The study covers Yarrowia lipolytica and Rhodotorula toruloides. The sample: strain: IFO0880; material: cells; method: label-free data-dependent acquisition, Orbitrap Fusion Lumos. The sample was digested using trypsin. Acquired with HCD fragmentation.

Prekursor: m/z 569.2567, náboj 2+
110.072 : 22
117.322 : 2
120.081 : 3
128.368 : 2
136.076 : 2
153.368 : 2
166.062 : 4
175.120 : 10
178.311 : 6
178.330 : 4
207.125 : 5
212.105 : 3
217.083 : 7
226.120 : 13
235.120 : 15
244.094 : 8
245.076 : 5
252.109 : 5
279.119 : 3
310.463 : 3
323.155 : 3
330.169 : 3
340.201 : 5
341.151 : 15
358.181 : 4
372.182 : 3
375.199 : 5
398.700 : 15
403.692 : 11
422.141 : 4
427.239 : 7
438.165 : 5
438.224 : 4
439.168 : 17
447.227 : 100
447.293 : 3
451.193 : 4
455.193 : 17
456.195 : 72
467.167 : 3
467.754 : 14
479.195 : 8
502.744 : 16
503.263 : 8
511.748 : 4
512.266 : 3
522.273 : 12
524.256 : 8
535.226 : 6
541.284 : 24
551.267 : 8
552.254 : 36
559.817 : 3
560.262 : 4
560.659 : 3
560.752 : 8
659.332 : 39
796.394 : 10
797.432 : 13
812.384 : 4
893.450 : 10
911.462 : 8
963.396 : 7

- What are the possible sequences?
  #1 DEPHHFAER [99%]

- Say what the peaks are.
  110.072 = imm. H; 120.081 = imm. F; 175.120 = y(1); 207.125 = internal PH-CO; 217.083 = a(2); 235.120 = internal PH; 245.076 = b(2); 330.169 = y(5) 2+; 358.181 = y(3)-NH3; 372.182 = internal PHH; 375.199 = y(3); 398.700 = y(6) 2+; 438.224 = y(7)-H2O 2+; 447.227 = y(7) 2+; 479.195 = b(4); 502.744 = y(8)-H2O 2+; 511.748 = y(8) 2+; 522.273 = y(4); 560.262 = precursor-H2O 2+; 560.752 = precursor-NH3 2+; 659.332 = y(5); 796.394 = y(6); 893.450 = y(7); 963.396 = b(8)

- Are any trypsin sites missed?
  No missed cleavages.

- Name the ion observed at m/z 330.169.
  m/z 330.169 is labelled y(5) 2+, which refers to the last 5 residues (HFAER), charge 2+.